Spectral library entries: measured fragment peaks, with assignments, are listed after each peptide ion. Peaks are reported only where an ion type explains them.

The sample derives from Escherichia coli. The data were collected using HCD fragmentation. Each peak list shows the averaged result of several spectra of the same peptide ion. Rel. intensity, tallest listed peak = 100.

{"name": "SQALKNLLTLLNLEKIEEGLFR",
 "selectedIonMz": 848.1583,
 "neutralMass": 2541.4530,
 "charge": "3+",
 "data": [[287.1371,100,"b(3)+"],[863.4702,85,"y(7)+"],[216.0996,80,"b(2)+"],[1120.6106,70,"y(9)+"],[750.3822,62,"y(6)+"],[991.5659,59,"y(8)+"],[175.1206,59,"y(1)+"],[1347.7372,56,"y(11)+"],[1008.0871,44,"y(17)++"],[1072.1371,42,"y(18)++"],[1233.6859,32,"y(10)+"],[951.5660,32,"b(9)-H2O+"],[621.3404,31,"y(5)+"],[492.2962,29,"y(4)+"],[992.5569,29,"y(8)+ isotope"],[199.1819,27,"internal LL-CO"],[1164.1956,26,"y(20)++"],[1460.8127,26,"y(12)+"],[842.4866,24,"p-NH3+++"],[969.5710,23,"b(9)+"],[894.5161,23,"y(15)++"],[674.3663,22,"y(11)++"],[1082.6545,21,"b(10)+"],[496.2848,21,"y(8)++"],[227.1769,19,"internal LL"],[400.2219,19,"b(4)+"]]}
Reliability: 99%

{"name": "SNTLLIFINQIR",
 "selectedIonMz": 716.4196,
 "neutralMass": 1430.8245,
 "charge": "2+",
 "data": [[790.4571,100,"y(6)+"],[903.5427,92,"y(7)+"],[1016.6248,65,"y(8)+"],[303.1305,37,"b(3)+"],[398.2030,33,"b(4)-H2O+"],[285.1194,31,"b(3)-H2O+"],[643.3883,30,"y(5)+"],[202.0823,23,"b(2)+"],[530.3043,23,"y(4)+"],[175.1193,23,"y(1)+"],[416.2121,20,"b(4)+"],[511.2882,16,"b(5)-H2O+"],[529.2989,15,"b(5)+"],[1129.7069,14,"y(9)+"],[120.0810,13,"Imm-F"],[215.1392,13,"internal TL"],[310.2141,13,"internal TLL-H2O"],[197.1289,10,"internal TL-H2O"],[187.1441,10,"internal TL-CO"],[328.2230,9,"internal TLL"],[1230.7516,9,"y(10)+"],[501.3014,7,"a(5)+"],[288.2032,7,"y(2)+"],[275.1368,6,"a(3)+"],[399.1898,6,"b(4)-NH3+"],[513.2722,5,"y(4)-NH3+"]]}
Reliability: 99%

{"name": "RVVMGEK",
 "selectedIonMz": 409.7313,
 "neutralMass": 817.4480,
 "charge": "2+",
 "data": [[129.1026,100,"y(1)-H2O+"],[130.0866,80,"y(1)-NH3+"],[147.1131,71,"y(1)+"],[644.3559,62,"a(6)+"],[543.3087,49,"b(5)+"],[672.3507,44,"b(6)+"],[102.0554,28,"Imm-E"],[355.2455,25,"b(3)+"],[486.2867,18,"b(4)+"],[515.3141,16,"a(5)+"],[458.2917,15,"a(4)+"],[258.1448,14,"y(2)-H2O+"],[327.2507,12,"a(3)+"],[104.0533,11,"Imm-M"],[112.0873,10,"Imm-R-NH3"],[333.1776,9,"y(3)+"],[239.1504,8,"b(2)-NH3+"],[400.7268,7,"p-H2O++"],[526.2819,7,"b(5)-NH3+"],[401.2228,6,"p-NH3++"],[256.1771,6,"b(2)+"],[464.2163,6,"y(4)+"],[655.3251,5,"b(6)-NH3+"],[187.0718,5,"internal GE"],[338.2193,5,"b(3)-NH3+"],[228.1823,5,"a(2)+"],[469.2618,4,"b(4)-NH3+"],[276.1563,4,"y(2)+"],[159.0766,4,"internal GE-CO"],[101.1078,3,"Imm-K"],[563.2859,3,"y(5)+"]]}
Reliability: 99%

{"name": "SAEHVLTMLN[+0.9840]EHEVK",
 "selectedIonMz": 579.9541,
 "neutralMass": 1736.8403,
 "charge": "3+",
 "data": [[756.3517,100,"y(6)+"],[869.4306,55,"p++"],[738.3786,51,"b(7)+"],[720.3672,49,"b(7)-H2O+"],[524.2465,42,"b(5)+"],[129.1024,31,"y(1)-H2O+"],[851.4091,29,"b(8)-H2O+"],[511.1783,28,"internal N[+0.9840]EHE"],[637.3306,28,"b(6)+"],[425.1776,27,"b(4)+"],[147.1128,24,"y(1)+"],[512.2836,22,"y(4)+"],[641.3254,22,"y(5)+"],[130.0864,16,"y(1)-NH3+"],[131.0816,15,"a(2)+"],[246.1811,13,"y(2)+"],[378.6797,13,"y(6)++"],[159.0765,12,"b(2)+"],[496.2520,12,"a(5)+"],[312.1605,11,"y(5)-H2O++"],[1000.4760,10,"y(8)+"],[382.1340,8,"internal N[+0.9840]EH"],[237.1347,7,"internal HV"],[1101.5258,7,"y(9)+"],[357.2136,7,"y(3)-H2O+"],[397.1801,6,"a(4)+"],[396.1513,6,"internal EHE"],[375.2247,6,"y(3)+"],[209.1396,5,"internal HV-CO"],[256.6450,5,"y(4)++"]]}
Reliability: 99%